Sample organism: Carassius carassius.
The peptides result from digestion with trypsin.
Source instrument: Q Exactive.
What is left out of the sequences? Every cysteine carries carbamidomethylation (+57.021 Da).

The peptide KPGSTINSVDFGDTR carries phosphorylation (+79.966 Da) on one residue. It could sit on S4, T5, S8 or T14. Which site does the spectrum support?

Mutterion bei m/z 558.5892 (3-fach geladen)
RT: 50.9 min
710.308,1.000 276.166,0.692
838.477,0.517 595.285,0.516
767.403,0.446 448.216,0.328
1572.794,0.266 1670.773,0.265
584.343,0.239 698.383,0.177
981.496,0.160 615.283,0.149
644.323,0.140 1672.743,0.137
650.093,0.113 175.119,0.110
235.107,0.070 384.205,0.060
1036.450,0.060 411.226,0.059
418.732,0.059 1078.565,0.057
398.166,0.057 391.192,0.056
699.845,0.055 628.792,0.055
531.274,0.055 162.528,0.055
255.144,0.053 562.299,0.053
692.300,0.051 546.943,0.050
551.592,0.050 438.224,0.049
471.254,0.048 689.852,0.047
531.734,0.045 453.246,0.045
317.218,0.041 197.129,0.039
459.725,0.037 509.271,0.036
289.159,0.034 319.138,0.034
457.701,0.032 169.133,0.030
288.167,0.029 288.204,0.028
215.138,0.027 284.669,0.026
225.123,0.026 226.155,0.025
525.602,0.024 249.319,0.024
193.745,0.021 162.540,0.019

Fits S8, not T5: b5 at 471.254, b6 at 584.343 and b7 at 698.383. b5 at 471.254, b6 at 584.343 and b7 at 698.383 will fit S8 but will not fit S4. The signal assigned to y2 at 276.166, y5 at 595.285 and y6 at 710.308 is compatible with S8 and not with T14. The answer is S8, corresponding to KPGSTINS[+79.9663]VDFGDTR.

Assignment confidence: secure, 99%
Annotated peaks:
175.12  y1
197.13  int TI-H2O
215.14  int TI
226.16  b2
276.17  y2
384.21  b8-H3PO4++
391.19  y3
448.22  y4
453.25  b5-H2O
471.25  b5
531.73  b10-NH3++
584.34  b6
595.29  y5
692.30  y6-H2O
698.38  b7
710.31  y6
767.40  b8-H3PO4
981.50  b10-H3PO4